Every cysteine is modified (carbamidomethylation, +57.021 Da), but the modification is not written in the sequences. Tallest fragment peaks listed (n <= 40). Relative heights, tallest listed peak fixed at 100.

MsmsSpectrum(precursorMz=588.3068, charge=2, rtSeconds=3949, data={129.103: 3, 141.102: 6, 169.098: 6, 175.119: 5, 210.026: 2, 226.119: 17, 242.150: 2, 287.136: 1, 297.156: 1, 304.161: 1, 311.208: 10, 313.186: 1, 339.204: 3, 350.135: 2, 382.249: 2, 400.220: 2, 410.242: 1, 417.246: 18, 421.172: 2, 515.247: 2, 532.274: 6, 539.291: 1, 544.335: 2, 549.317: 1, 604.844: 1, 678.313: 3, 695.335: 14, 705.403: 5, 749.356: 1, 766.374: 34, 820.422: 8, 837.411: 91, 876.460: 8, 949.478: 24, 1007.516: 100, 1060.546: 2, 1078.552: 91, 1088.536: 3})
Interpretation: PAGIAAYDLER (secure)
Mods: none | Theoretical neutral mass: 1174.5982 Da | Precursor error: +0.7 ppm | Cleavages seen: 10 of 10 | Organism: Chlamydomonas reinhardtii | Order taken from the database: none
Peaks accounted for: 175.119 is y1, 304.161 is y2, 417.246 is y3, 532.274 is y4, 695.335 is y5, 766.374 is y6, 837.411 is y7, 1007.516 is y9, 1078.552 is y10, 169.098 is b2, 226.119 is b3, 339.204 is b4, 410.242 is b5, 287.136 is y2-NH3, 400.220 is y3-NH3, 515.247 is y4-NH3, 678.313 is y5-NH3, 1060.546 is y10-H2O, 141.102 is a2, 311.208 is a4, 242.150 is AGI internal, 313.186 is AGIA internal, 350.135 is AYD internal, 421.172 is AAYD internal

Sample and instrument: This one is from Chlamydomonas reinhardtii. Conditions of this sample: material: isolated lipid droplets; treatment: nitrogen starvation; genotype: wild type. enzyme=trypsin. Acquired on Q Exactive HF.